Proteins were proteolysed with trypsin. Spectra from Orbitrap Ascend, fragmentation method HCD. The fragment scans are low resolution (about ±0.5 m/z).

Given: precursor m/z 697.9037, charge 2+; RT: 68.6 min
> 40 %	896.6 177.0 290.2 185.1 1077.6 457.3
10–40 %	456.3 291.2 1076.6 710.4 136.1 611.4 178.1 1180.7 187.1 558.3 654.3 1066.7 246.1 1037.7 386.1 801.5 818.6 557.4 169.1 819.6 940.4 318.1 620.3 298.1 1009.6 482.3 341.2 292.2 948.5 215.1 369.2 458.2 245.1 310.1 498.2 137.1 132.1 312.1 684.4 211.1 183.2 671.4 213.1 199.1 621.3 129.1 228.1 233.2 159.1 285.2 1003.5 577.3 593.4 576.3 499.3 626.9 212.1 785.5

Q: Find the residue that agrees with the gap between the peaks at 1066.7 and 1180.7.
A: The residue mass of asparagine (N) is 114.0, which matches the gap of 114.0.

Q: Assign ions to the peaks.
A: y1 +R[Label:13C(6)15N(4)] (185.1); y2 +L (298.1); y4 +AE (498.2); y5 +L (611.4); y6 +V (710.4); y7 +W (896.6); y8 +I (1009.6); y9 +G (1066.7); y10 +N (1180.7); b2 +LT (215.1); b4 +NG (386.1); b5 +I (499.3); b3-NH3 (312.1); b4-NH3 (369.2); b5-NH3 (482.3); a2 (187.1); Imm-W (159.1)

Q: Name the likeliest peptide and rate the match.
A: LTNGIWVLAELR[Label:13C(6)15N(4)]
Confidence in the match: confident